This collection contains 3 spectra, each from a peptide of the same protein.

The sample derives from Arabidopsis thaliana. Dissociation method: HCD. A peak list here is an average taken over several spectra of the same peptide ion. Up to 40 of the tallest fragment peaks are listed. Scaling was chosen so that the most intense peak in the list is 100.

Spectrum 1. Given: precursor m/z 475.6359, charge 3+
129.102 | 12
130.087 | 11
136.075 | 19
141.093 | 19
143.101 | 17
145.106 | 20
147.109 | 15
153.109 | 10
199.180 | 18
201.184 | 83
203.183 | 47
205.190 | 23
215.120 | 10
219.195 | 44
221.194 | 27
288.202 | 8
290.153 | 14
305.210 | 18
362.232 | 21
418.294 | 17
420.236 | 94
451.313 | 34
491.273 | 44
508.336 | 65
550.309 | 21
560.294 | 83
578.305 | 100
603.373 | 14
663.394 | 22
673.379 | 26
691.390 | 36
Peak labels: 305.210: tag ion, 420.236: b1, 451.313: y1, 491.273: b2, 508.336: y2, 550.309: a3, 560.294: b3-H2O, 578.305: b3, 663.394: a4, 673.379: b4-H2O, 691.390: b4
Interpretation: (+304.21)-DASLLIGK(+304.21)
How sure: 0.99

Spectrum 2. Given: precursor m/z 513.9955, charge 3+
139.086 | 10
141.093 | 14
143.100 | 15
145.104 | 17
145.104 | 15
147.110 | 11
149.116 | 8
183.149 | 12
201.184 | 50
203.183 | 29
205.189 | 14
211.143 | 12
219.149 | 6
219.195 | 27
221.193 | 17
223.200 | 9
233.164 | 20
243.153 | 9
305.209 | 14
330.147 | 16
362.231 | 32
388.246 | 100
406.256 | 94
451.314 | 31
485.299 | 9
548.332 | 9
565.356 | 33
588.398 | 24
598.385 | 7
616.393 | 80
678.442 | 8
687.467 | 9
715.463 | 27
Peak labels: 183.149: int(PL-CO), 211.143: int(PL), 305.209: tag ion, 406.256: b1, 451.314: y1, 485.299: b2-H2O, 548.332: y2-NH3, 565.356: y2, 588.398: a3, 598.385: b3-H2O, 616.393: b3, 678.442: y3, 687.467: a4, 715.463: b4
Interpretation: (+304.21)-TPLVFLNK(+304.21)
How sure: 0.99

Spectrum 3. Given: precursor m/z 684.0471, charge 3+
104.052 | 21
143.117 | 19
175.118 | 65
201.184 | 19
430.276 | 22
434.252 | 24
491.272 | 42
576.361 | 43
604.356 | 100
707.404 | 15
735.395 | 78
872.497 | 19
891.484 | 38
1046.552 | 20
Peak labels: 104.052: immonium M, 175.118: y1, 430.276: y4, 434.252: b1, 491.272: b2, 576.361: a3, 604.356: b3, 707.404: a4, 735.395: b4, 891.484: b6, 1046.552: y11
Interpretation: (+304.21)-EGLMVGISSGANTVAAIR
How sure: 0.99

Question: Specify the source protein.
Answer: Bifunctional L-3-cyanoalanine synthase/cysteine synthase C1, mitochondrial (CYSC1, Q9S757).

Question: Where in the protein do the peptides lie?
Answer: DASLLIGK (52-59), TPLVFLNK (60-67), EGLMVGISSGANTVAAIR (306-323).

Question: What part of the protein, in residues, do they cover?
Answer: 9% (34 of 368 residues).